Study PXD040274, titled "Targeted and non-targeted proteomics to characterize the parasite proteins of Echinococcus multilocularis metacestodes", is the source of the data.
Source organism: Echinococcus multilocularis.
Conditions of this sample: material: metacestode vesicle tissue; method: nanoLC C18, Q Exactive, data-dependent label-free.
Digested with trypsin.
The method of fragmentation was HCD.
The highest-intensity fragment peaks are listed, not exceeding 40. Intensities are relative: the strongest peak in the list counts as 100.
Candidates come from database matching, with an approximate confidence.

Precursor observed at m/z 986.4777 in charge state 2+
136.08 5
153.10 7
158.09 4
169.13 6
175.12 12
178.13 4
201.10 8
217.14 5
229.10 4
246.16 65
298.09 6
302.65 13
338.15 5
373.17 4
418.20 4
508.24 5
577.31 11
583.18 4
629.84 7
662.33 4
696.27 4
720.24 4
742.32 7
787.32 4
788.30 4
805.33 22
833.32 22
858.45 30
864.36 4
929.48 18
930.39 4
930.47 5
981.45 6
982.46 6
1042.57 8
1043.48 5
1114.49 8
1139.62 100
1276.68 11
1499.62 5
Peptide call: LSGDYC[+57.0215]HPIAPVMLGDAR
Reliability: 99%
Chemical formula: C85H134N24O26S2
Theoretical neutral mass: 1970.9343 Da
Precursor mass error: +3.3 ppm
Intensity explained: 73%
Bond coverage: 10 of 17
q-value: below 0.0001
Protein match: 2 amino 3 ketobutyrate coenzyme A ligase (EmuJ_000107200, A0A087VY86)
Position in protein: 342-359
Precursor neutral mass: 1970.941 Da
Annotation: [(136.08, "immonium Y"), (158.09, "y1-NH3"), (175.12, "y1"), (246.16, "y2"), (298.09, "int. C[+57.0215]H"), (373.17, "b4"), (418.20, "y4"), (629.84, "y12-H2O 2+"), (662.33, "y6"), (696.27, "b6"), (805.33, "a7"), (833.32, "b7"), (858.45, "y8"), (929.48, "y9"), (930.39, "b8"), (1042.57, "y10"), (1114.49, "b10"), (1139.62, "y11"), (1276.68, "y12")]